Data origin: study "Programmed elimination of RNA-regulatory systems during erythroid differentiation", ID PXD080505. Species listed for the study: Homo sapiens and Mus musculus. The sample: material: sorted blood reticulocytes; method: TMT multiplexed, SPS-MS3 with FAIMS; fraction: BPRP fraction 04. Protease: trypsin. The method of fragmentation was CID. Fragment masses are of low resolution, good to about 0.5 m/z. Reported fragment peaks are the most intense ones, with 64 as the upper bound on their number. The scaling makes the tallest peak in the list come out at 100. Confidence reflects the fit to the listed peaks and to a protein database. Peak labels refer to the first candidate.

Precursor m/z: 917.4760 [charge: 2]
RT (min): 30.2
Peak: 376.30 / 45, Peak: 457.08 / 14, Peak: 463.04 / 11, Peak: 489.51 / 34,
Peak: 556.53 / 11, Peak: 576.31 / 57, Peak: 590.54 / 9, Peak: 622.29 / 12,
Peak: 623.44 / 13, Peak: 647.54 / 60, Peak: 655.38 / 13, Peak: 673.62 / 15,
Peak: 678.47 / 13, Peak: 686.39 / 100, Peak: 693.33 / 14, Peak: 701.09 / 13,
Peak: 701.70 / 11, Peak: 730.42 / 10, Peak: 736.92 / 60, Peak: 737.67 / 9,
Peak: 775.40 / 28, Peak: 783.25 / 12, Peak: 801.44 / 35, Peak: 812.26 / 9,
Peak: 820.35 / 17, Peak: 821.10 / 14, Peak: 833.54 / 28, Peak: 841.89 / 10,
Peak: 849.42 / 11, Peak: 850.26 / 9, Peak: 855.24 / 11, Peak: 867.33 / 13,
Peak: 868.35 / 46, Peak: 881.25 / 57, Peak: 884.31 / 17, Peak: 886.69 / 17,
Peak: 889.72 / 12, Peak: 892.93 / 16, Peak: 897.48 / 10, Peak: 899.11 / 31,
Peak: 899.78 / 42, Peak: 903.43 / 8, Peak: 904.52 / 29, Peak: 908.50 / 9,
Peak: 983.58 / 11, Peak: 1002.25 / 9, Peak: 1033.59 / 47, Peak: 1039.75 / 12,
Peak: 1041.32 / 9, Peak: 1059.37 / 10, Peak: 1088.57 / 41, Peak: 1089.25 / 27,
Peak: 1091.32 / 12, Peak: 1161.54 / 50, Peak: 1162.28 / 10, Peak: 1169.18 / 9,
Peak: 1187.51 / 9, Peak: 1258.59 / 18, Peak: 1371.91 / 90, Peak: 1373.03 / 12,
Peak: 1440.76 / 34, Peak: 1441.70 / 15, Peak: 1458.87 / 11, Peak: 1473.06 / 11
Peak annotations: 376.30 -> y(1) | 463.04 -> b(4) | 489.51 -> y(2) | 576.31 -> y(3) | 647.54 -> y(4) | 655.38 -> b(6)-H2O | 686.39 -> y(10)^2 | 736.92 -> y(11)^2 | 775.40 -> y(5) | 783.25 -> b(7)-H2O | 801.44 -> b(7) | 904.52 -> y(6) | 908.50 -> parent-H2O^2 | 1033.59 -> y(7) | 1059.37 -> b(9) | 1161.54 -> y(8) | 1187.51 -> b(10) | 1258.59 -> b(11) | 1371.91 -> y(10) | 1373.03 -> y(10) iso1 | 1440.76 -> b(13)-H2O | 1458.87 -> b(13) | 1473.06 -> y(11)
Possible sequences:
1. MTETPIQEEQASIK(tmt) [almost certain]
Modified residues: a TMT 6/10/11-plex tag on K14 | Chemical formula: C75[13C]4H133N18[15N]O28S | Share of listed intensity explained: 54% | Backbone bonds with an ion: 10 of 13 | Measured neutral mass: 1832.937 Da